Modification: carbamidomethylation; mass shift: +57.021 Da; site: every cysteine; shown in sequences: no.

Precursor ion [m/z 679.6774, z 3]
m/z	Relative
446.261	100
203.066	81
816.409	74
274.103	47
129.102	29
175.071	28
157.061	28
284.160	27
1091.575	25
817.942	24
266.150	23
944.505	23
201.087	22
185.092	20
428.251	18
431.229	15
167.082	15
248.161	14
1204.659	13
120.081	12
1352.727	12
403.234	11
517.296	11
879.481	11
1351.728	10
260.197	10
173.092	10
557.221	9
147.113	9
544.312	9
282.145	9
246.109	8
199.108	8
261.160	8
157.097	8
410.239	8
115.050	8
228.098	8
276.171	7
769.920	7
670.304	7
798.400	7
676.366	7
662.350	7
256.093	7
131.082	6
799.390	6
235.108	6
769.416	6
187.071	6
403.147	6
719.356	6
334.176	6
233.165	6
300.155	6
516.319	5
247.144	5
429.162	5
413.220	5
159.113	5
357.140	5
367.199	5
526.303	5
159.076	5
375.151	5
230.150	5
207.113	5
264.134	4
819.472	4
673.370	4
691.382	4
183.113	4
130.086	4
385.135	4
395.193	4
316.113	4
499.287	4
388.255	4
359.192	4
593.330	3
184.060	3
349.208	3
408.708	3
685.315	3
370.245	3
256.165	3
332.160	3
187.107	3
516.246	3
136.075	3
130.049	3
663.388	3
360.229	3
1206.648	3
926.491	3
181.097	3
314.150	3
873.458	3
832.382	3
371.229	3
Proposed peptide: SDAEPSVFLFKPSDEQLK
Est. probability: 0.99
Not ruled out: none found
Mods: none
Chemical formula: C92H141N21O31
Precursor mass error: +0.1 ppm
Bonds covered: 14 of 17
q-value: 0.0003
Ion assignments: 120.081 -> F immonium, 129.102 -> y1-H2O, 130.086 -> y1-NH3, 147.113 -> y1, 157.097 -> int PS-CO, 159.076 -> int DA-CO, 159.113 -> int SV-CO, 167.082 -> int PS-H2O, 173.092 -> int AE-CO, 175.071 -> a2, 185.092 -> int PS, 187.071 -> int DA, 187.107 -> int SV, 201.087 -> int AE, 203.066 -> b2, 233.165 -> int FL-CO, 246.109 -> a3, 247.144 -> int VF, 256.093 -> b3-H2O, 260.197 -> y2, 261.160 -> int FL, 266.150 -> int PSV-H2O, 274.103 -> b3, 276.171 -> int FK, 284.160 -> int PSV, 316.113 -> int DAE, 334.176 -> int SVF, 360.229 -> int VFL, 370.245 -> y3-H2O, 371.229 -> y3-NH3, 375.151 -> a4, 385.135 -> b4-H2O, 388.255 -> y3, 403.147 -> b4, 408.708 -> y7^2, 429.162 -> int PSDE, 431.229 -> int PSVF, 499.287 -> y4-H2O, 517.296 -> y4, 544.312 -> int PSVFL, 557.221 -> int PSDEQ, 670.304 -> int PSDEQL, 676.366 -> y11^2, 691.382 -> int PSVFLF, 719.356 -> y6, 769.416 -> y13^2, 769.920 -> y13^2 iso1, 798.400 -> y7-H2O, 799.390 -> y7-NH3, 816.409 -> y7, 817.942 -> y14^2, 873.458 -> y15-H2O^2, 926.491 -> y8-H2O, 944.505 -> y8, 1091.575 -> y9, 1204.659 -> y10, 1351.728 -> y11, 1352.727 -> y11 iso1

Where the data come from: Digested with trypsin. Data acquired on Q Exactive.